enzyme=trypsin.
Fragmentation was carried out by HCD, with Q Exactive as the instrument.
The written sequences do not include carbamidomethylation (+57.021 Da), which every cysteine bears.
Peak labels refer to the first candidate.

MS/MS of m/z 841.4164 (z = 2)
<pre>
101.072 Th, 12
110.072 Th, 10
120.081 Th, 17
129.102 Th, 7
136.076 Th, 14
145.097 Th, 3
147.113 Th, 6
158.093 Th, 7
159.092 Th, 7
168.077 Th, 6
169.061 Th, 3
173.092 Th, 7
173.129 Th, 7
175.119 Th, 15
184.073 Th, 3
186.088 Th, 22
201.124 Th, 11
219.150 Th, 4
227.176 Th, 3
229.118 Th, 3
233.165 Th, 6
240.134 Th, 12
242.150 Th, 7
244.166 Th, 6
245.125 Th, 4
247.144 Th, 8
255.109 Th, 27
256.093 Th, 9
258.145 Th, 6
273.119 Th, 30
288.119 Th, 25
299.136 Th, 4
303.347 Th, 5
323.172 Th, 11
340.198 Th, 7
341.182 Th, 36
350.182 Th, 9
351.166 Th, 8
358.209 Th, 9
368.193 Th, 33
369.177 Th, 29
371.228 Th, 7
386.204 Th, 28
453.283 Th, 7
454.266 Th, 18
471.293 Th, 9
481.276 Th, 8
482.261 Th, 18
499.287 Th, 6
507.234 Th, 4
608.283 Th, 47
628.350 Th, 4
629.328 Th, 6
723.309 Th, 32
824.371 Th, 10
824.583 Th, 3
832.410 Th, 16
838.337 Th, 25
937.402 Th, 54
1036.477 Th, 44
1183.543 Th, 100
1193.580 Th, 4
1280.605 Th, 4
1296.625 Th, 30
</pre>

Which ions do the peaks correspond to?
y1 +R = 175.119, y5 = 507.234, y6 +T = 608.283, y7 +D = 723.309, y8 +D = 838.337, y9 +V = 937.402, y10 +V = 1036.477, y11 +F = 1183.543, y12 +I = 1296.625, b2 +QG = 186.088, b3 +S = 273.119, b4 +L = 386.204, b5 +I = 499.287, b2-H2O = 168.077, b2-NH3 = 169.061, b3-H2O = 255.109, b3-NH3 = 256.093, b4-H2O = 368.193, b4-NH3 = 369.177, b5-H2O = 481.276, b5-NH3 = 482.261, b6-H2O = 628.350, b6-NH3 = 629.328, a1 = 101.072, a2 = 158.093, a3 = 245.125, a4 = 358.209, a5 = 471.293, p-H2O++ = 832.410, internal SL-CO = 173.129, internal SL = 201.124, internal FV-CO = 219.150, internal LI = 227.176, internal GSL-H2O = 240.134, internal FV = 247.144, internal GSL = 258.145, internal GSLI = 371.228, imm(F) = 120.081

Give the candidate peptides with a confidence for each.
- QGSLIFVVDDTGSMGR - 99%

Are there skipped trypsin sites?
The peptide contains none.

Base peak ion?
The m/z 1183.543 peak is y11, meaning the last 11 residues (FVVDDTGSMGR), charge 1+.

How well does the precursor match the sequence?
Calculation gives m/z 841.4143, hence an error of +2.5 ppm.

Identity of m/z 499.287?
mz=499.287; ion=b5; description=the first 5 residues (QGSLI), charge 1+